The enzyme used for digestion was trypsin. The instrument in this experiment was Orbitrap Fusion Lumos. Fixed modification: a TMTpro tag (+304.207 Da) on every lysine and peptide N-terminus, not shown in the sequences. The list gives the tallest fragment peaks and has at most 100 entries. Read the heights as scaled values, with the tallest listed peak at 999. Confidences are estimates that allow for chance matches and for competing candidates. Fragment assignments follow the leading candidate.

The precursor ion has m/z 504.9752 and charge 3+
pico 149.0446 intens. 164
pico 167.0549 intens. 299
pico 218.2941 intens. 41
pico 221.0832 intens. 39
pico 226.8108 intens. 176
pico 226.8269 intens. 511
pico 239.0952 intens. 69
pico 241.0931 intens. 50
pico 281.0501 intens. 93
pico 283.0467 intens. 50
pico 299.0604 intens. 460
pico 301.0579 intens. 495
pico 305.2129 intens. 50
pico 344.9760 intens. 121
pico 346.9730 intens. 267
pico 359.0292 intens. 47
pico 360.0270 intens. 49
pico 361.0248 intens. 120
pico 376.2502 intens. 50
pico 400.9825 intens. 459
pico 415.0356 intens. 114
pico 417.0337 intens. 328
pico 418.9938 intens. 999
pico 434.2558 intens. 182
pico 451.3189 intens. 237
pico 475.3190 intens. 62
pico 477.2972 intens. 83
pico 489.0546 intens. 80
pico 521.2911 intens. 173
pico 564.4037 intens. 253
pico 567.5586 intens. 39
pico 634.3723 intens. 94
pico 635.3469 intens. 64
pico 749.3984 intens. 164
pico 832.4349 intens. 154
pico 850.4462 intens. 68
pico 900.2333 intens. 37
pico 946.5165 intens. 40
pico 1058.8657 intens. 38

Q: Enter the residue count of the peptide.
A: Residues: 8.

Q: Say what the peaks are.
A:
451.3189 → y1
564.4037 → y2
521.2911 → b2
634.3723 → b3
749.3984 → b4
850.4462 → b5
832.4349 → b5-18
305.2129 → intact tag

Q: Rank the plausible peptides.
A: DTIDTVLK
Chance of being right: 0.99
Competing matches: -